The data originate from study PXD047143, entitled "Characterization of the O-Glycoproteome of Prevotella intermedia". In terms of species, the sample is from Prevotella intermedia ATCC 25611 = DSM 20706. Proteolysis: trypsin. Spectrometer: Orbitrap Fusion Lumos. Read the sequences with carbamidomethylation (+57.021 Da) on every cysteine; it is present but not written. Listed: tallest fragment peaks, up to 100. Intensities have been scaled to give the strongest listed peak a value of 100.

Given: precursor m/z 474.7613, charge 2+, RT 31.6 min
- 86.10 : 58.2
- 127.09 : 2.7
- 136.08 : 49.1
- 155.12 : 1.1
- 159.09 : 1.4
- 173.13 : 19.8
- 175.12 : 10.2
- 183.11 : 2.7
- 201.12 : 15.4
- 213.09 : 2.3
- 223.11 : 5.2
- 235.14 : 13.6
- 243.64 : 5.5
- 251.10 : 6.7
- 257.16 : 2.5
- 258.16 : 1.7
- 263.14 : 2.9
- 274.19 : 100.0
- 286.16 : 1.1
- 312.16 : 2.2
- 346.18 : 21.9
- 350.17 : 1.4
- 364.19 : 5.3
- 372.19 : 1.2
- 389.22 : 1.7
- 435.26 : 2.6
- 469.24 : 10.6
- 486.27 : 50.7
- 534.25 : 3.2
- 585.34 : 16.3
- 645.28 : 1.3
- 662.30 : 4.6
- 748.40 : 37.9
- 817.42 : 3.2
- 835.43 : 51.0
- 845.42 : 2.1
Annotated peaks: 175.12 -> y_1 +R, 274.19 -> y_2 +V, 389.22 -> y_3 +D, 486.27 -> y_4 +P, 243.64 -> y_4^2, 585.34 -> y_5 +V, 748.40 -> y_6 +Y, 835.43 -> y_7 +S, 201.12 -> b_2 +IS, 364.19 -> b_3 +Y, 257.16 -> y_2-17, 372.19 -> y_3-17, 469.24 -> y_4-17, 817.42 -> y_7-18, 183.11 -> b_2-18, 346.18 -> b_3-18, 173.13 -> a_2, 213.09 -> internal-PD, 223.11 -> internal-SY-28, 235.14 -> internal-YV-28, 251.10 -> internal-SY, 263.14 -> internal-YV, 312.16 -> internal-VPD, 350.17 -> internal-SYV, 86.10 -> imm L/I, 136.08 -> imm Y
Possible sequences: {"ISYVPDVR": "secure, 99%"}
Precursor mass error: +0.4 ppm; Matched intensity: 96%; Bond coverage: 7 of 7; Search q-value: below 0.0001; From protein: NADPH-dependent 7-cyano-7-deazaguanine reductase (queF, A0A0H5B2C2); Position in protein: 64-71; Neutral mass: 947.508 Da; Order not shown by the fragments: none